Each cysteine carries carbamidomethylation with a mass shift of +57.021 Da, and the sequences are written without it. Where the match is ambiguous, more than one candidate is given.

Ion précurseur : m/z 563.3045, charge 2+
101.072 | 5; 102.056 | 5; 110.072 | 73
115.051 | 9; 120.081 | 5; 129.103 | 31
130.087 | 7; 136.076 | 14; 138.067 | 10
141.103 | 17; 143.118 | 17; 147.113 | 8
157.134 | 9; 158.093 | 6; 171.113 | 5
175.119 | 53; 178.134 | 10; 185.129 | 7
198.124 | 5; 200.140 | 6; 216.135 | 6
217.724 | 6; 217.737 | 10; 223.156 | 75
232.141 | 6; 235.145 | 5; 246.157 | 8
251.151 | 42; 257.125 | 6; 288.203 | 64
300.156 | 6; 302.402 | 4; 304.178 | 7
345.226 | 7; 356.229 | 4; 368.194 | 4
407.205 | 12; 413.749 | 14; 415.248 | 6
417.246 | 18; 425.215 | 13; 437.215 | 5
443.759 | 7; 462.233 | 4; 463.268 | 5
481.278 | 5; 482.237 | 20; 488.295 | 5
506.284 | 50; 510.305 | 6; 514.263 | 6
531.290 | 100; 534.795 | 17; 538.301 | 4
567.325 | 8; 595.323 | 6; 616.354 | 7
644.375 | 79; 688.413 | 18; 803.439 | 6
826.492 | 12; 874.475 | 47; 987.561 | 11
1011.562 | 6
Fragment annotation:
- immonium Q, 101.072
- immonium E, 102.056
- y1-NH3, 158.093
- y1, 175.119
- y2, 288.203
- y3, 417.246
- y6^2+, 443.759
- b4, 482.237
- y4-NH3, 514.263
- y4, 531.290
- a5, 567.325
- b5, 595.323
- y5, 644.375
Potential peptides:
1. (pyro)-QGAK(gg)INEIR 99%
Molecular formula: C47H80N16O16
Monoisotopic mass: 1124.5938 Da
Error: +0.6 ppm
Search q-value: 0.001
Protein: Poly(rC)-binding protein 2 (PCBP2, Q15366)
Neutral mass: 1124.594 Da

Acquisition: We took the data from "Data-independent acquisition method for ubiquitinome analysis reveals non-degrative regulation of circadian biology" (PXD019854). The sample was sourced from Homo sapiens. Sample details: strain: U2OS; material: cells; treatment: MG132 (proteasome inhibitor); dose: 10 µM; time: 4 h; medium: DMEM with 10% fetal bovine serum; extract: diGly (K-ε-GG) antibody enrichment; fraction: pool P1. Digested with trypsin. Note that the data were acquired on Q Exactive with HCD fragmentation.